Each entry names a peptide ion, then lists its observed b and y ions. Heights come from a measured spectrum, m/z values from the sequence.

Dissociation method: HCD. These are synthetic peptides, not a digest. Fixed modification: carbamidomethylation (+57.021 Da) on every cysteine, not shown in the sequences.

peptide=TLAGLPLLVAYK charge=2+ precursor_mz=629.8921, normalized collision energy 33
m/z 147.113, Int. 48 y1
m/z 215.139, Int. 93 b2
m/z 310.176, Int. 11 y2
m/z 343.198, Int. 18 b4
m/z 381.213, Int. 33 y3
m/z 402.255, Int. 8 y7²⁺
m/z 456.282, Int. 8 b5
m/z 480.282, Int. 24 y4
m/z 593.366, Int. 10 y5
m/z 803.503, Int. 100 y7
m/z 916.587, Int. 7 y8
m/z 973.608, Int. 37 y9
m/z 1044.645, Int. 68 y10

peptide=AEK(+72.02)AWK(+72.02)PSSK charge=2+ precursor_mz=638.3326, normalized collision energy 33
m/z 147.113, Int. 12 y1
m/z 201.087, Int. 9 b2
m/z 234.145, Int. 8 y2
m/z 321.177, Int. 8 y3
m/z 401.203, Int. 33 b3
m/z 402.716, Int. 1 y6²⁺
m/z 418.230, Int. 100 y4
m/z 472.240, Int. 10 b4
m/z 538.293, Int. 6 y8²⁺
m/z 618.346, Int. 27 y5
m/z 658.320, Int. 2 b5
m/z 804.425, Int. 31 y6
m/z 858.436, Int. 2 b6
m/z 875.462, Int. 45 y7
m/z 1075.578, Int. 13 y8

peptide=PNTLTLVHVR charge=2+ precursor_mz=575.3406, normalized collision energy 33
m/z 175.119, Int. 25 y1
m/z 212.103, Int. 53 b2
m/z 274.187, Int. 9 y2
m/z 313.151, Int. 38 b3
m/z 362.727, Int. 1 y6²⁺
m/z 411.246, Int. 25 y3
m/z 426.235, Int. 4 b4
m/z 469.793, Int. 2 y8²⁺
m/z 510.315, Int. 28 y4
m/z 526.814, Int. 3 y9²⁺
m/z 527.282, Int. 2 b5
m/z 623.399, Int. 34 y5
m/z 640.366, Int. 1 b6
m/z 724.446, Int. 100 y6
m/z 837.531, Int. 50 y7
m/z 876.494, Int. 2 b8
m/z 938.578, Int. 68 y8
m/z 1052.621, Int. 51 y9